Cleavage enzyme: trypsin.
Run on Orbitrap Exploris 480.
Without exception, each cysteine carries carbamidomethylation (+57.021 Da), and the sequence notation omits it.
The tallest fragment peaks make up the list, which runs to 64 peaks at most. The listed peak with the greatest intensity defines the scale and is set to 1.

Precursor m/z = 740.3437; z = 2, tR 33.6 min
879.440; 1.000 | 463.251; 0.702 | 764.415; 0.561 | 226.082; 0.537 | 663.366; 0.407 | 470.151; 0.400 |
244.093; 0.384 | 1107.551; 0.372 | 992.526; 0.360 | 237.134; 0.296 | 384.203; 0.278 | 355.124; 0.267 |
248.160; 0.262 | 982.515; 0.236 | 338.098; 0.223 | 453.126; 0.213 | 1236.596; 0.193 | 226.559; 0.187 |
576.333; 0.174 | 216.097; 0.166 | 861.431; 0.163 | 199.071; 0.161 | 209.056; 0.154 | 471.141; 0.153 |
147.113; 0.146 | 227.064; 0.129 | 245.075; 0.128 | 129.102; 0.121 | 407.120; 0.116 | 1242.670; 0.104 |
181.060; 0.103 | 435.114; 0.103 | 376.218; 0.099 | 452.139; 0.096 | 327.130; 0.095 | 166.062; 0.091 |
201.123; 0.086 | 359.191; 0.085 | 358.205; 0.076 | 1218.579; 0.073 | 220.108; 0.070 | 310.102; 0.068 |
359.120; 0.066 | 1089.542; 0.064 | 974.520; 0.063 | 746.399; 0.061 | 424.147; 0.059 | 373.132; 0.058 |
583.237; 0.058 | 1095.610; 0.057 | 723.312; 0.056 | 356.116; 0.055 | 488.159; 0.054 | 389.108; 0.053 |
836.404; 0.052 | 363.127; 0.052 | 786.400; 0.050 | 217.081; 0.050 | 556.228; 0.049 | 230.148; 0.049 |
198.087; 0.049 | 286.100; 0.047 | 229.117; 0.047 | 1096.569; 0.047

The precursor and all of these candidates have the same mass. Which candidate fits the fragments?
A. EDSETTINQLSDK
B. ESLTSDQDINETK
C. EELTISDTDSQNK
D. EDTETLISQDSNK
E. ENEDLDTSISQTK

E

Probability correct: 0.99
Fragment annotation:
y1	147.113
y2	248.160
y3	376.218
y4	463.251
y5	576.333
y6	663.366
y7	764.415
y8	879.440
y9	992.526
y10	1107.551
y11	1236.596
b2	244.093
b3	373.132
b4	488.159
y1-H2O	129.102
y2-H2O	230.148
y3-H2O	358.205
y3-NH3	359.191
y7-H2O	746.399
y8-H2O	861.431
y9-H2O	974.520
y10-H2O	1089.542
y11-H2O	1218.579
b2-H2O	226.082
b2-NH3	227.064
b3-H2O	355.124
b4-H2O	470.151
b5-H2O	583.237
a2	216.097
internal DT-H2O	199.071
internal SI	201.123
internal DT	217.081
internal DL	229.117
internal ED	245.075
internal NED	359.120